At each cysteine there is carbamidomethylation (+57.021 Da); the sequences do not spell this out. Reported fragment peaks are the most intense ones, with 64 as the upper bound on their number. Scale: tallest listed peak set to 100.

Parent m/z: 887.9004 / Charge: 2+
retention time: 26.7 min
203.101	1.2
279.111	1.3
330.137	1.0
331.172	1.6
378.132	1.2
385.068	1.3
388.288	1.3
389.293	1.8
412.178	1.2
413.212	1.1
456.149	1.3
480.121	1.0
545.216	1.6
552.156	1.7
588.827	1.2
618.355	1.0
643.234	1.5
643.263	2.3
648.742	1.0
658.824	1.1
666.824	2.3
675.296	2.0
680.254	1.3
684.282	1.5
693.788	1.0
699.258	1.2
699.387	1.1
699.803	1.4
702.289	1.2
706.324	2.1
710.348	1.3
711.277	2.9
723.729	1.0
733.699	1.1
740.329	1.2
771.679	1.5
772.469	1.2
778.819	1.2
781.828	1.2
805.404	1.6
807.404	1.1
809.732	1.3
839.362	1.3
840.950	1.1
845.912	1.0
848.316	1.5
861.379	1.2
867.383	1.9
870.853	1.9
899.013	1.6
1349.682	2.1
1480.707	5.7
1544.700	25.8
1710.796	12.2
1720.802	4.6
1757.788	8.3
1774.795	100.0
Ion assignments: y3 +KLK = 388.288, y5 +DD = 618.355, y11^2+ = 666.824, y13 +PD = 1544.700, b6 = 711.277, y13-64 = 1480.707, a2 = 203.101, precursor = 1774.795
Likeliest peptide: TEPDHMM[Oxidation]LEGDDKLK (0.85) or TEPDHM[Oxidation]MLEGDDKLK (0.05)
The peaks do not settle the modification site.
Modified residues: oxidation on M7 | Elemental formula: C73H119N19O28S2 | Theoretical neutral mass: 1773.7913 Da | Explained intensity: 61% | Bonds covered: 5 of 14 | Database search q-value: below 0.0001 | Protein: Uncharacterized protein LOC109101848 (LOC109101848, A0A9Q9XYJ4) | Precursor neutral mass: 1773.786 Da

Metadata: The proteins underwent trypsin digestion. Recorded on timsTOF Pro.